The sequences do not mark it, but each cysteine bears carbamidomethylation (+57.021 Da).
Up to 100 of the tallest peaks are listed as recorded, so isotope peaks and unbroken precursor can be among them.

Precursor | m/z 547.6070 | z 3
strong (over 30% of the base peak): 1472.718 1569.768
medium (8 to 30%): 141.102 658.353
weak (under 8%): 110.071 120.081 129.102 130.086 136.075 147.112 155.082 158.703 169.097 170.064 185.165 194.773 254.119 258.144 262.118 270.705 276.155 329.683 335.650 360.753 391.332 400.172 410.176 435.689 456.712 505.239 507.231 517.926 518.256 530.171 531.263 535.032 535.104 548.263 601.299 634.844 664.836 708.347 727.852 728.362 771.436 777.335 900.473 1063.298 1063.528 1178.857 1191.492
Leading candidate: APGSAGHYELPWVEK
Confidence in the match: 0.99
Modified residues: none | Theoretical neutral mass: 1639.7995 Da | Error: -0.2 ppm | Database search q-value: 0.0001 | Source protein: Replication factor C subunit 2 (RFC2, P35250) | Organism: Homo sapiens
Annotation:
  110.07 Imm-H
  129.10 y1-H2O
  130.09 y1-NH3
  136.08 Imm-Y
  141.10 a2
  147.11 y1
  155.08 int(PG)
  169.10 b2
  258.14 y2-H2O
  276.16 y2
  329.68 y5(2+)
  435.69 b9(2+)
  507.23 int(PGSAGH)
  658.35 y5
  664.84 y11(2+)
  708.35 y12(2+)
  727.85 y13-H2O(2+)
  771.44 y6
  900.47 y7
  1063.53 y8
  1472.72 y13
  1569.77 y14

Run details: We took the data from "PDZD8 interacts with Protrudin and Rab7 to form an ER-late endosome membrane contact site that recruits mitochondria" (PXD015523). Biological source: Homo sapiens. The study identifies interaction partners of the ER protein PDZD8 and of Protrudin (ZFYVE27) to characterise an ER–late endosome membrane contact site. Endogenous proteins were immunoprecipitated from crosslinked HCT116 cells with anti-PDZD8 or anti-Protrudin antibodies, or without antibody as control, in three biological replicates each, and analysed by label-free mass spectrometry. Sample details: strain: HCT116; material: cells; treatment: DSP crosslinking; extract: immunoprecipitation, on-bead tryptic digest. Proteins were proteolysed with trypsin. The peptides were measured on Q Exactive Plus. Fragment peaks have been charge-reduced to 1+ wherever their charge could be determined.